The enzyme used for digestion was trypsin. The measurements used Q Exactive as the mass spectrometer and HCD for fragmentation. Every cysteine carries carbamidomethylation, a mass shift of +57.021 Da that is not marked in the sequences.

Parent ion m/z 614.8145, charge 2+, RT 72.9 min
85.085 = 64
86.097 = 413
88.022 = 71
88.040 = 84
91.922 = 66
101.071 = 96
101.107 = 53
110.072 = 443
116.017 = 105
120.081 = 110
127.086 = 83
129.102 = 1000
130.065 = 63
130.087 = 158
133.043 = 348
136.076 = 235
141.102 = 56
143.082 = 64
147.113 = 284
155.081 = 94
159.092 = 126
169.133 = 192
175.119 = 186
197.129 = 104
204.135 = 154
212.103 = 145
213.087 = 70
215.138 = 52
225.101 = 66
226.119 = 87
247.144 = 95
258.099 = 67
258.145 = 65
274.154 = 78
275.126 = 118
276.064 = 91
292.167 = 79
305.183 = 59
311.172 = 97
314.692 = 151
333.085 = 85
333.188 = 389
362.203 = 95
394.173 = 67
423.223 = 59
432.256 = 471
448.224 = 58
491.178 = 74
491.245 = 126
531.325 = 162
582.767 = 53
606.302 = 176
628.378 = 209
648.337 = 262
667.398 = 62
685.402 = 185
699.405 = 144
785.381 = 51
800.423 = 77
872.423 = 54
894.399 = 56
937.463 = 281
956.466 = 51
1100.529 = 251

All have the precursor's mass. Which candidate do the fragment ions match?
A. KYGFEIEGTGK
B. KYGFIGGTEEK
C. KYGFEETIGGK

KYGFEIEGTGK, choice A. In terms of matched b and y ions, the counts are 8 for A, 4 for B and 5 for C.

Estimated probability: 0.99
Annotation: {"86.097": "imm L/I", "101.107": "a1", "120.081": "imm F", "129.102": "y1-H2O", "130.087": "y1-NH3", "136.076": "imm Y", "147.113": "y1", "204.135": "y2", "274.154": "b2-H2O", "292.167": "b2", "305.183": "y3", "362.203": "y4", "491.245": "y5", "606.302": "precursor-NH3^2", "937.463": "y9", "1100.529": "y10"}